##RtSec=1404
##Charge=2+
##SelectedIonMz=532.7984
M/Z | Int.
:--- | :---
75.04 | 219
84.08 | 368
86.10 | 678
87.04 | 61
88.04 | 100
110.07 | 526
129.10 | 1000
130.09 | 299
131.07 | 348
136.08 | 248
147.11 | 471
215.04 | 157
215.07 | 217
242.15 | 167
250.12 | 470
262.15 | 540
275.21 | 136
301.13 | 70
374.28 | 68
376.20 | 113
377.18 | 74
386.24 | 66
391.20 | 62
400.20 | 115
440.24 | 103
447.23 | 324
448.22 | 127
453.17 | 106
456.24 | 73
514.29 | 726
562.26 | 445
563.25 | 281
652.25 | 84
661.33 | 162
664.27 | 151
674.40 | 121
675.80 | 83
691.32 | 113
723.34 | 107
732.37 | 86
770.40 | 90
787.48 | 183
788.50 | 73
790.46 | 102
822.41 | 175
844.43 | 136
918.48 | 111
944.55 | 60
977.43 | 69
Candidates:
#1 NYLHYVKK (prob. 98%)
Elemental formula: C51H77N13O12; Monoisotopic mass: 1063.5815 Da; Bonds covered: 5 of 7; Protein: 40S ribosomal protein S11, putative (PF3D7_0317600, O77381); Protein's organism: Plasmodium falciparum; Observed mass: 1063.582 Da; Order not fixed by the main ion series: N1-Y2, H4-Y5
Assigned peaks:
mz,ion
84.08,imm(K-NH3)
86.10,imm(L/I)
110.07,imm(H)
129.10,y1-H2O
130.09,y1-NH3
136.08,imm(Y)
147.11,y1
250.12,a2
275.21,y2
374.28,y3
391.20,b3
400.20,HYV internal
674.40,y5
691.32,b5
787.48,y6
918.48,b7

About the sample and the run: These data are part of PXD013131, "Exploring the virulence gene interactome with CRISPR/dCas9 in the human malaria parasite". The sample material stems from Plasmodium falciparum 3D7. Sample conditions: strain: 3D7. enzyme=trypsin. Spectra from Q Exactive HF-X, fragmentation method HCD.